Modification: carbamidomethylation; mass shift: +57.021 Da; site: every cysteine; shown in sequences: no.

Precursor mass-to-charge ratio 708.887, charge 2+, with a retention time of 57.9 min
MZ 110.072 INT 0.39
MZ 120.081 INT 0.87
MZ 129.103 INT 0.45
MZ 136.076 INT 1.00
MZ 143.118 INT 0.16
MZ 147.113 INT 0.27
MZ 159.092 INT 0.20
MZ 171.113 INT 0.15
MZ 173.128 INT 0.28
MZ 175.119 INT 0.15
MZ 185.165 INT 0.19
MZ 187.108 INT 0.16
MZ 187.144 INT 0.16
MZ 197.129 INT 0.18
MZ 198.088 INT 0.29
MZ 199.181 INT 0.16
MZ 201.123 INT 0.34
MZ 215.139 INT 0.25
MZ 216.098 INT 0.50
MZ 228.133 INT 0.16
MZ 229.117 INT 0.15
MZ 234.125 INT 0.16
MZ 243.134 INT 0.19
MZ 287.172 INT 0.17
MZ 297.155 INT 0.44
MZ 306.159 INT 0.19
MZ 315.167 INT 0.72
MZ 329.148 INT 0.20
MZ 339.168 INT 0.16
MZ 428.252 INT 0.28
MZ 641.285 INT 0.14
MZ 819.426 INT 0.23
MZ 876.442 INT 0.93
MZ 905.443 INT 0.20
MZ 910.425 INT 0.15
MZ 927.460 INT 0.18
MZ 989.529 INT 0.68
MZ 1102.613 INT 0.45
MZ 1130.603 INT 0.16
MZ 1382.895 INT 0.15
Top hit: NTVIIGGGDTATVAK - probable
Calculated mass: 1415.7620 Da
Bonds covered: 6 of 14
Source protein: Phosphoglycerate kinase (PGK1, P00560)
Species: Saccharomyces cerevisiae
Precursor neutral mass: 1415.759 Da
Peptide ends: one end was not made by the enzyme
Identified fragments:
129.103: y1-H2O
143.118: int. IG-CO
147.113: y1
171.113: int. IG
198.088: b2-H2O
201.123: y2-NH3
216.098: b2
228.133: int. IGG
287.172: a3
297.155: b3-H2O
315.167: b3
428.252: b4
819.426: y9
876.442: y10
989.529: y11
1102.613: y12

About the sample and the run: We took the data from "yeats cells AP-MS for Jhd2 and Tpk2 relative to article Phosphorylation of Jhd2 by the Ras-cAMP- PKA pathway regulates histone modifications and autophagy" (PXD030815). The biological source of the sample is Saccharomyces cerevisiae. The study asks how glucose availability, via the Ras-cAMP-PKA pathway, regulates histone H3K4 trimethylation through phosphorylation of the demethylase Jhd2 by the PKA subunit Tpk2. Affinity purification-mass spectrometry of tagged Jhd2 and Tpk2 from yeast was used to find interacting proteins and to map Jhd2 phosphorylation sites (S321, S340). Sample details: material: affinity-purified protein complexes from cell lysate; medium: YPD rich medium; time: grown to OD600 1.0; extract: anti-FLAG or IgG bead affinity purification, on-bead trypsin digest. The protease here was trypsin. Recorded with HCD fragmentation (instrument: Q Exactive HF).